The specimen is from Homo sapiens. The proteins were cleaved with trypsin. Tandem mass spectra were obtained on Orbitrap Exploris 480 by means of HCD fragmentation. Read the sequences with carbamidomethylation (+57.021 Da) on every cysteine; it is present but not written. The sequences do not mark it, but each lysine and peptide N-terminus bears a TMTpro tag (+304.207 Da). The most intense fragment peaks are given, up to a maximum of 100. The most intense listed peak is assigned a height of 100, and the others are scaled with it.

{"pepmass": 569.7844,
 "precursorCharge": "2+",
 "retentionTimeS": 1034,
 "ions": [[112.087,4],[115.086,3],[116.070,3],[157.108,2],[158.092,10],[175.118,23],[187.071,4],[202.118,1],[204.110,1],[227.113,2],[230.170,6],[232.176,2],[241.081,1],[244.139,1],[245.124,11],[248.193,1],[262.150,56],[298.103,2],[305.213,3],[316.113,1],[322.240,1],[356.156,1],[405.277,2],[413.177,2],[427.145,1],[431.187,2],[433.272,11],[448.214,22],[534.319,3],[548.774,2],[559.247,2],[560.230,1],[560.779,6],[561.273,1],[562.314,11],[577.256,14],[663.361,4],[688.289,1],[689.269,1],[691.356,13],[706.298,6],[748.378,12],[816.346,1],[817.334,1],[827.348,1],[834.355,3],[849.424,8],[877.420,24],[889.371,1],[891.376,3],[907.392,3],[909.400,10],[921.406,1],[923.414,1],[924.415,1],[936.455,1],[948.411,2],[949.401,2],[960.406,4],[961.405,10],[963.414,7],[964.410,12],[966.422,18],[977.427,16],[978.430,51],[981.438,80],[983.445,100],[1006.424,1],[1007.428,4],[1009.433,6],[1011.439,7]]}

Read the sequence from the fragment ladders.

The neutral mass calculated from the precursor m/z 569.7844 and charge 2+ is 1137.554 Da.

In the y series, reading runs from the C-terminus and begins at water plus a proton (19.018):
y1 175.118: +156.100 = R
y2 262.150: +87.032 = S
y? 448.214: +186.064 = a mass that would fit W, or A + D, or E + G
y? 577.256: +129.042 = E
y? 706.298: +129.042 = a gap consistent with E
From the last y ion to the intact peptide (MH+): 432.26 = Q with the terminal +304.21

Beginning at a proton (1.007), read the b ions from the N-terminus:
b1 433.272: +432.265 = Q with the terminal +304.21
b2 562.314: +129.042 = a gap consistent with E
b3 691.356: +129.042 = E
b4 748.378: +57.022 = G
b5 877.420: +129.042 = E
The gap from the last b ion to the whole peptide (MH+, less water) is 243.13, which corresponds to a mass that would fit R + S

Together the steps give Q<gap 129.042>EGESR, with each open stretch written as its mass.

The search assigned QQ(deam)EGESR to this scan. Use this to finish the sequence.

Q(deam) accounts for the 129.042 gap (calc. 129.043).
Peptide mass: 1137.559 Da (calculated).

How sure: 99%
Fragment matches:
- 112.087: immonium R-NH3
- 157.108: y1-H2O
- 158.092: y1-NH3
- 175.118: y1
- 244.139: y2-H2O
- 245.124: y2-NH3
- 262.150: y2
- 298.103: internal Q(deam)EG-H2O
- 305.213: tag ion
- 316.113: internal Q(deam)EG
- 405.277: a1
- 431.187: y4-NH3
- 433.272: b1
- 448.214: y4
- 534.319: a2
- 559.247: y5-H2O
- 560.230: y5-NH3
- 560.779: p-H2O²⁺
- 561.273: p-NH3²⁺
- 562.314: b2
- 577.256: y5
- 663.361: a3
- 688.289: y6-H2O
- 689.269: y6-NH3
- 691.356: b3
- 706.298: y6
- 748.378: b4
- 849.424: a5
- 877.420: b5